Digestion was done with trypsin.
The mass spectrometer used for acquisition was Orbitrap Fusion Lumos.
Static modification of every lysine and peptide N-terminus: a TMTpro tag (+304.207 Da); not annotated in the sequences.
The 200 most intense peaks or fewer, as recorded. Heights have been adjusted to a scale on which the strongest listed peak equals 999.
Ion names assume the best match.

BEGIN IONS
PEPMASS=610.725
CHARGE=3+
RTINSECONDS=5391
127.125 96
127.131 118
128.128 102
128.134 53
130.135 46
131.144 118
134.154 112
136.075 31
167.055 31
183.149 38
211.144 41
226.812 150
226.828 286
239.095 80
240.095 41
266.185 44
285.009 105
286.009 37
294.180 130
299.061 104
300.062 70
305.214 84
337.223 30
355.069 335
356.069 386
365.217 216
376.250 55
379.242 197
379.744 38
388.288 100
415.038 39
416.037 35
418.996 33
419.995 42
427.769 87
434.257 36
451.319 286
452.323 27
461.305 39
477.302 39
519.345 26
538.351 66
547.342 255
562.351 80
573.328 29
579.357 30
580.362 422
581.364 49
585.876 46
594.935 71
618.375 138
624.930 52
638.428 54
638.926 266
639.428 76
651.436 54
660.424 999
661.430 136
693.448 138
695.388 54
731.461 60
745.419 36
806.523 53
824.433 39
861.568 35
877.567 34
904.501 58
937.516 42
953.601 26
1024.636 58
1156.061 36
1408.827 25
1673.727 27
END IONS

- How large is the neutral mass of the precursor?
  1829.153 Da, where the mass equals 3 times (m/z − 1.00728).

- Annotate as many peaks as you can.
  m/z 660.424: b3
m/z 580.362: y2
m/z 451.319: y1
m/z 547.342: b2
m/z 365.217: int. PPVA
m/z 693.448: y3
m/z 661.430: b3 isotope
m/z 294.180: int. PPV
m/z 131.144: reporter
m/z 127.131: reporter
m/z 134.154: reporter
m/z 128.128: reporter
m/z 127.125: reporter
m/z 305.214: tag ion
m/z 562.351: y2-H2O
m/z 1024.636: b7
m/z 128.134: reporter
m/z 806.523: y4
m/z 581.364: y2 isotope
m/z 585.876: y8^2
m/z 130.135: reporter
m/z 434.257: b1
m/z 877.567: y5
m/z 452.323: y1 isotope
m/z 953.601: b6
m/z 519.345: a2

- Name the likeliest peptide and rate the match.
  ELLPPVALLEK
Assignment confidence: 99%
Lower-ranked matches: none found

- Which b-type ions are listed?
  b1, b2, b3, b6 and b7.